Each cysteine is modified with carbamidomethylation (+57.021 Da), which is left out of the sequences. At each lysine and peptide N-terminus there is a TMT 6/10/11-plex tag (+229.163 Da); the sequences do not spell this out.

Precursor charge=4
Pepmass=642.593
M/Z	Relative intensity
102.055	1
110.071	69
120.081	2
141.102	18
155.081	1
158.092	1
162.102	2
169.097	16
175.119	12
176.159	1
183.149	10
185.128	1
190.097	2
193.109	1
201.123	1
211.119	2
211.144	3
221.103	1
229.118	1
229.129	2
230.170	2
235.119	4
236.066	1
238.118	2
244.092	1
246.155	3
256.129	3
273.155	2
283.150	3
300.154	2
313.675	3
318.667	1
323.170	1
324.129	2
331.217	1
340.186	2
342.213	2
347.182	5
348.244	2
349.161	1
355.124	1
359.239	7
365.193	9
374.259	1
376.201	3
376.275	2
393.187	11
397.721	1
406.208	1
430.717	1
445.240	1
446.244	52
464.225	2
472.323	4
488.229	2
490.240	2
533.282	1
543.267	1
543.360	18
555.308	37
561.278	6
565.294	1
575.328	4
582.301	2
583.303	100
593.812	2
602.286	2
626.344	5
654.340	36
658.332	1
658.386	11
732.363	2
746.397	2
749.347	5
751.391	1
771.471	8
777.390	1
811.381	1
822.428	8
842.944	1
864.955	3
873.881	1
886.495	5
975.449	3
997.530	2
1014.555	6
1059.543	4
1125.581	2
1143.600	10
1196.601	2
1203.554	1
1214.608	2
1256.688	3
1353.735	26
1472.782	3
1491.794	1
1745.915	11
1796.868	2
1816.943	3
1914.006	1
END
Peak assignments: 102.055 = immonium E, 110.071 = immonium H, 141.102 = AP-CO internal, 155.081 = PG internal, 158.092 = y1-NH3, 169.097 = AP internal, 175.119 = y1, 183.149 = PI-CO internal, 185.128 = AI internal, 201.123 = DL-CO internal, 211.144 = PI internal, 229.118 = DL internal, 229.129 = y2-NH3, 230.170 = intact tag, 235.119 = HP internal, 238.118 = PGT-H2O internal, 244.092 = QD internal, 246.155 = y2, 256.129 = PGT internal, 283.150 = b3-H2O(2+), 300.154 = LDA internal, 318.667 = b4-H2O(2+), 323.170 = PAPG internal, 324.129 = DHA internal, 331.217 = b1, 340.186 = PIE internal, 342.213 = y3-NH3, 359.239 = y3, 376.201 = b5(2+), 393.187 = PGTH internal, 446.244 = b2, 472.323 = y4, 490.240 = PGTHP internal, 543.360 = y5, 555.308 = a3, 561.278 = PAPGTH internal, 565.294 = b3-H2O, 583.303 = b3, 626.344 = a4, 654.340 = b4, 658.386 = y6, 751.391 = b5, 771.471 = y7, 777.390 = b13(2+), 822.428 = b6, 864.955 = y16-NH3(2+), 886.495 = y8, 997.530 = y9-NH3, 1014.555 = y9, 1059.543 = b9-H2O, 1125.581 = y10-H2O, 1143.600 = y10, 1196.601 = b10-H2O, 1214.608 = b10, 1256.688 = y11, 1353.735 = y12, 1472.782 = y13-H2O, 1745.915 = y16, 1796.868 = b15, 1816.943 = y17, 1914.006 = y18
Match: TDHAPAPGTHPIEQDLDAILAR - secure
Chemical formula: C109[13C]4H180N31[15N]O36
Backbone bonds with an ion: 18 of 21
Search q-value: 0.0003
Source protein: Calponin-homology (CH) domain-containing protein (NEMVEDRAFT_v1g211305, A7SF38)
Protein positions: 2189-2210
Protein's organism: Nematostella vectensis
Precursor neutral mass: 2566.343 Da
Order taken from the database: P7-H10

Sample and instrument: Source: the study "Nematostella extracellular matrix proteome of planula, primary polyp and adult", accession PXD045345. The sample is from Nematostella vectensis. Experimental condition: material: decellularized mesoglea (extracellular matrix). The proteins underwent trypsin digestion. MS used: Q Exactive.